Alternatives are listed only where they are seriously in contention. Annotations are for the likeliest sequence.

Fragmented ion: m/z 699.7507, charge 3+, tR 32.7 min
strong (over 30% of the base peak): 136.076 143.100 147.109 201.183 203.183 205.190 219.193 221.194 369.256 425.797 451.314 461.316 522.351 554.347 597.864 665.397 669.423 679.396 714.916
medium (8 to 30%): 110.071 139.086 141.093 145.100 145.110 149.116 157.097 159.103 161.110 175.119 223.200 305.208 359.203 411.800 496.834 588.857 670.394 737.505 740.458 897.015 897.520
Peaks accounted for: {"immonium Y": 136.08, "cleaved tag": 305.21, "b1²⁺": 369.26, "b2²⁺": 425.80, "y1": 451.31, "b3²⁺": 461.32, "b4²⁺": 496.83, "y2": 522.35, "b5²⁺": 554.35, "b6-H2O²⁺": 588.86, "b6²⁺": 597.86, "y3": 669.42, "b7-H2O²⁺": 670.39, "b7²⁺": 679.40, "b8²⁺": 714.92, "b1": 737.51, "y4": 740.46}
Hits:
#1 [iTRAQ8plex]-K[iTRAQ8plex]LAADSYAFAK[iTRAQ8plex], 99%
Molecular formula: C76[13C]21H157N22[15N]3O25
Precursor mass error: -4.5 ppm
Cleavages seen: 10 of 10

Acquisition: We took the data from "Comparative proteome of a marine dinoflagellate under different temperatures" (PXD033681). Species: Prorocentrum donghaiense. The study asks how temperature changes the proteome of the marine dinoflagellate Prorocentrum donghaiense. Cultures were acclimated semi-continuously at 19, 22, 25 and 28 °C, and two biological replicates per temperature were combined in one iTRAQ 8-plex set that was fractionated before LC-MS/MS. Sample conditions: material: cells; medium: K medium in filtered seawater (30 psu); itraq mix: 19, 22, 25 and 28 °C, two biological replicates each. Enzyme: trypsin. Peptides were fragmented with HCD and the spectra were recorded on Q Exactive.